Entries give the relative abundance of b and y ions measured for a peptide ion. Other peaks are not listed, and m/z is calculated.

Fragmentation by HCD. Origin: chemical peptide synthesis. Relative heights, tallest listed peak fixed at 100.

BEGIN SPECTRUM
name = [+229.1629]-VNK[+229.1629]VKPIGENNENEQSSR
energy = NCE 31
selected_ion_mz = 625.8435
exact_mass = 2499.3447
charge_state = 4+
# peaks
175.119;12 "y1+"
262.151;4 "y2+"
343.239;5 "b5+++"
349.183;18 "y3+"
375.590;6 "b6+++"
413.285;3 "b7+++"
475.306;5 "b9+++"
477.242;24 "y4+"
513.320;4 "b10+++"
514.355;100 "b5++"
551.335;5 "b11+++"
594.349;13 "b12+++"
606.284;19 "y5+"
619.423;24 "b7++"
647.934;8 "b8++"
712.456;23 "b9++"
720.327;54 "y6+"
737.332;4 "y13++"
769.477;19 "b10++"
826.498;12 "b11++"
849.370;16 "y7+"
891.020;10 "b12++"
963.413;5 "y8+"
1077.456;4 "y9+"
1263.520;3 "y11+"
1473.656;4 "y13+"
END SPECTRUM

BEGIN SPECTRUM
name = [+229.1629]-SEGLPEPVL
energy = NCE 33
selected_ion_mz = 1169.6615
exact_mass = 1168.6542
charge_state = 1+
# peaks
231.170;2 "y2+"
317.202;7 "b1+"
328.223;24 "y3+"
446.245;15 "b2+"
457.266;1 "y4+"
503.266;44 "b3+"
554.318;10 "y5+"
616.350;100 "b4+"
713.403;6 "b5+"
842.446;49 "b6+"
939.498;4 "b7+"
1038.567;13 "b8+"
END SPECTRUM

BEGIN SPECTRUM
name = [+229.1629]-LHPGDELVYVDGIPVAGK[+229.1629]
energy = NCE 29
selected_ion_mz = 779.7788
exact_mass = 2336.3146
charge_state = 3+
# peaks
343.254;10 "b1+"
350.731;18 "y5++"
375.211;2 "b5++"
376.276;10 "y1+"
433.297;14 "y2+"
439.732;19 "b6++"
480.313;11 "b2+"
496.274;37 "b7++"
504.334;29 "y3+"
545.808;43 "b8++"
603.403;7 "y4+"
627.340;24 "b9++"
676.874;5 "b10++"
700.456;100 "y5+"
734.388;13 "b11++"
749.414;5 "b5+"
762.898;18 "b12++"
813.540;2 "y6+"
870.561;4 "y7+"
878.457;4 "b6+"
929.512;1 "y16++"
985.588;5 "y8+"
991.541;10 "b7+"
1084.656;2 "y9+"
1090.609;17 "b8+"
1247.720;2 "y10+"
1253.673;4 "b9+"
1352.741;2 "b10+"
1467.768;2 "b11+"
1524.790;5 "b12+"
1637.874;4 "b13+"
END SPECTRUM

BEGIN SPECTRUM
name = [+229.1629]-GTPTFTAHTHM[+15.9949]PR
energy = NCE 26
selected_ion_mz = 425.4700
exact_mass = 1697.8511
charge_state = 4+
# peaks
175.119;3 "y1+"
272.172;11 "y2+"
278.637;3 "y4++"
287.192;7 "b1+"
322.824;3 "y8+++"
329.160;6 "y5++"
371.847;5 "y9+++"
388.239;100 "b2+"
397.690;23 "y6++"
419.207;8 "y3+"
433.208;18 "y7++"
437.880;4 "y11+++"
483.732;52 "y8++"
556.266;14 "y4+"
557.267;63 "y9++"
586.340;29 "b4+"
607.790;15 "y10++"
656.317;1 "y11++"
657.314;17 "y5+"
733.408;4 "b5+"
794.373;5 "y6+"
865.410;2 "y7+"
END SPECTRUM

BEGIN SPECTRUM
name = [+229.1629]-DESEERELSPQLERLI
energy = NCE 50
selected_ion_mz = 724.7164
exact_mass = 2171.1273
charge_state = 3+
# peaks
132.102;11 "y1+"
245.186;15 "y2+"
345.197;100 "b1+"
401.287;35 "y3+"
474.240;85 "b2+"
488.233;25 "b6++"
530.330;19 "y4+"
552.754;27 "b7++"
561.272;62 "b3+"
609.296;15 "b8++"
643.414;16 "y5+"
652.812;44 "b9++"
677.396;5 "y11++"
690.314;74 "b4+"
701.338;3 "b10++"
765.368;17 "b11++"
771.472;9 "y6+"
819.357;31 "b5+"
868.525;28 "y7+"
955.557;20 "y8+"
1068.641;9 "y9+"
1197.684;5 "y10+"
END SPECTRUM